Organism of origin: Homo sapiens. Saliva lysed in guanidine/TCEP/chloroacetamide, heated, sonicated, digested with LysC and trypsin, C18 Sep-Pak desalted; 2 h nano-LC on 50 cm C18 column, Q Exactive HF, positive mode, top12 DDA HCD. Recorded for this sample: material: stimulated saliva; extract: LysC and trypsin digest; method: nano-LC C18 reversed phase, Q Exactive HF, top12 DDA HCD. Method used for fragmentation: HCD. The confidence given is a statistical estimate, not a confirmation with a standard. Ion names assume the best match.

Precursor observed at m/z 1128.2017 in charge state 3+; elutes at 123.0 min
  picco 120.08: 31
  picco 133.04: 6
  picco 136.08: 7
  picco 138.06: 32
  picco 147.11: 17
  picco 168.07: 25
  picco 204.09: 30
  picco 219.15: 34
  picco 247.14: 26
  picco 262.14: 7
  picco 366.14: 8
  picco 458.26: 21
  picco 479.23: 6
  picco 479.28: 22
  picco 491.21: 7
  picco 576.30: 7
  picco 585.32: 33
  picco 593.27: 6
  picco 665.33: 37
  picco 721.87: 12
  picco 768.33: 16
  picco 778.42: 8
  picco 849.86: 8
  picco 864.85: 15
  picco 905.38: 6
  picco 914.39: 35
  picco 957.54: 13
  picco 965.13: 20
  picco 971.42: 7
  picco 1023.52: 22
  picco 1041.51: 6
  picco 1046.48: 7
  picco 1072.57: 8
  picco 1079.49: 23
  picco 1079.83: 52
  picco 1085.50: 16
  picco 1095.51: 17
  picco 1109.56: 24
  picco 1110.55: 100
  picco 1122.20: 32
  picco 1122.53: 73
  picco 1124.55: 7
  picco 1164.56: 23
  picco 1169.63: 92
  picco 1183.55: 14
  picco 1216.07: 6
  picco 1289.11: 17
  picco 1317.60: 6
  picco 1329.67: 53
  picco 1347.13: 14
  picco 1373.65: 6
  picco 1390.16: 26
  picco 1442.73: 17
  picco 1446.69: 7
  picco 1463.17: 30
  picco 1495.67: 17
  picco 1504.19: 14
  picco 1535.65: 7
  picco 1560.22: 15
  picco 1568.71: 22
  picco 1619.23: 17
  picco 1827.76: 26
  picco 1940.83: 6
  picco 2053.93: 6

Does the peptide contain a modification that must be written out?
Yes, the peptide is modified: carbamidomethylation on C18.

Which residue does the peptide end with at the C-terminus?
Lysine [K].

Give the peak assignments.
- y1, 147.11
- y2, 262.14
- y4, 458.26
- y8, 957.54
- y8^2+, 479.28
- y9, 1072.57
- y10, 1169.63
- y10^2+, 585.32
- y11, 1329.67
- y11^2+, 665.33
- y12, 1442.73
- y12^2+, 721.87
- y13^2+, 778.42
- y18^2+, 1124.55
- y21^2+, 1289.11
- y23^2+, 1390.16
- y24^2+, 1446.69
- y25^2+, 1504.19
- y26^2+, 1568.71
- b2, 247.14
- b4, 491.21
- b13, 1535.65
- b13^2+, 768.33
- b14^2+, 849.86
- b15, 1827.76
- b15^2+, 914.39
- b16, 1940.83
- b17, 2053.93
- b24^2+, 1463.17
- y20-NH3^2+, 1216.07
- y26-NH3^2+, 1560.22
- b15-H2O^2+, 905.38
- a2, 219.15
- p-H2O^3+, 1122.20
- p-NH3^3+, 1122.53
- imm F, 120.08
- imm C(cam), 133.04
- imm Y, 136.08

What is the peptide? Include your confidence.
VFEDLSDEAERDEYELLC(cam)PDNTRKPVDK
ID confidence: firm

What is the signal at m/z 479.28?
m/z 479.28 is due to y8^2+, that is, the last 8 residues (NTRKPVDK), charge 2+.

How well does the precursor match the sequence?
m/z calculated: 1128.1963. Resulting error: +4.8 ppm.